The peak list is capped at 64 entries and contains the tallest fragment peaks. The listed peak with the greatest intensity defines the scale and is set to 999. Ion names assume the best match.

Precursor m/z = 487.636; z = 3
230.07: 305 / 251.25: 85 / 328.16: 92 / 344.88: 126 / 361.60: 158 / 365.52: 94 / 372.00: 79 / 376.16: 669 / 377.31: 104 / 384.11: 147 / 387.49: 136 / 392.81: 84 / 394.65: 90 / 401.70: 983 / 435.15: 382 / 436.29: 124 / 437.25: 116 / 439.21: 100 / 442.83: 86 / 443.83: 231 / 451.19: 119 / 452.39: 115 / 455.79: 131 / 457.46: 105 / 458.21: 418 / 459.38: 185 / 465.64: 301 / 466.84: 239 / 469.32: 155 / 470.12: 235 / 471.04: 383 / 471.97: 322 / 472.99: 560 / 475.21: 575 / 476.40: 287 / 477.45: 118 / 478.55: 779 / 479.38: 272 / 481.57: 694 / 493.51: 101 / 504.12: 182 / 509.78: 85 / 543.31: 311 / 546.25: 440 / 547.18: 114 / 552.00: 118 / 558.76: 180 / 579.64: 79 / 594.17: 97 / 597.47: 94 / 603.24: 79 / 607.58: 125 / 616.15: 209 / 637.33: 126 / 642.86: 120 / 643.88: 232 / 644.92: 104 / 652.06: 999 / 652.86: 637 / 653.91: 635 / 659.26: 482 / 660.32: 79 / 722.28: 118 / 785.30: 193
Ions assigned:
| m/z | ion |
|---|---|
| 376.16 | y1 +K(tmt) |
| 475.21 | y2 +V |
| 546.25 | y3 +A |
| 659.26 | y4 +L |
| 394.65 | y5^2+ +E |
| 558.76 | y8^2+ +RAT |
| 251.25 | b2^2+ +(tmt)-DR |
| 401.70 | b5^2+ +ATE |
| 458.21 | b6^2+ +L |
| 543.31 | b8^2+ +AV |
| 481.57 | prec-H2O^3+ |
| 377.31 | y1 M+1 |
| 547.18 | y3 M+1 |
| 660.32 | y4 M+1 |
Top hit: (tmt)-DRATELAVK(tmt) - secure, 99%
Mods: a TMT 6/10/11-plex tag on the N-terminus and a TMT 6/10/11-plex tag on K9
Formula: C58[13C]8H115N15[15N]2O19
Explained intensity: 32%
Bonds covered: 7 of 8
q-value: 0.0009
From protein: NF-kappa-B-repressing factor (NKRF, O15226)
Taxon: Homo sapiens
Measured neutral mass: 1459.886 Da
Residues the ladder does not order: A3-T4

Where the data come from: The specimen is from Homo sapiens. Experimental condition: material: cultured cells (cell lysate); medium: RPMI with 10% FBS. Enzymatic digestion was performed using trypsin. Instrument and fragmentation method: Orbitrap Fusion Lumos, CID. Low-resolution MS/MS; allow 0.5 m/z on fragment masses.